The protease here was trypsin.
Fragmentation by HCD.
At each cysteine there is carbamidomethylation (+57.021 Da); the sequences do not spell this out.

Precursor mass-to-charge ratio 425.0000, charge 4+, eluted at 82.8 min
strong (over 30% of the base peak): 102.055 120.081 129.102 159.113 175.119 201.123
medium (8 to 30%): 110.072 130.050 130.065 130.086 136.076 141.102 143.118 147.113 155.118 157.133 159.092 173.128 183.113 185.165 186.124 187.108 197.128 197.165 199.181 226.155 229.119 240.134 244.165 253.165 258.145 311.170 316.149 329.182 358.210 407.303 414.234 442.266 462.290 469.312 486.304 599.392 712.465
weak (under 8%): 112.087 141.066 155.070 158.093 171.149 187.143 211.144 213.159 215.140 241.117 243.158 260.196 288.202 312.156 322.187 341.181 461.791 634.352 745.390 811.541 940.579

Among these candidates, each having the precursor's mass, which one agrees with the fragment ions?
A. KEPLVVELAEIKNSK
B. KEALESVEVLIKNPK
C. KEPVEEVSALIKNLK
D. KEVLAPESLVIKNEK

B fits best. Matching the b and y ions to the spectrum gives 3 for A, 11 for B, 3 for C and 2 for D.

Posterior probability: 0.99
What each peak is: y1 147.113 | y2 244.165 | y3 358.210 | y4 486.304 | y5 599.392 | y6 712.465 | y7 811.541 | y8 940.579 | b2 258.145 | b3 329.182 | b4 442.266 | y1-H2O 129.102 | y1-NH3 130.086 | y2-H2O 226.155 | y3-NH3 341.181 | y8-H2O(2+) 461.791 | b2-H2O 240.134 | b2-NH3 241.117 | b3-H2O 311.170 | b3-NH3 312.156 | int ESV 316.149 | int LIKN 469.312 | immonium E 102.055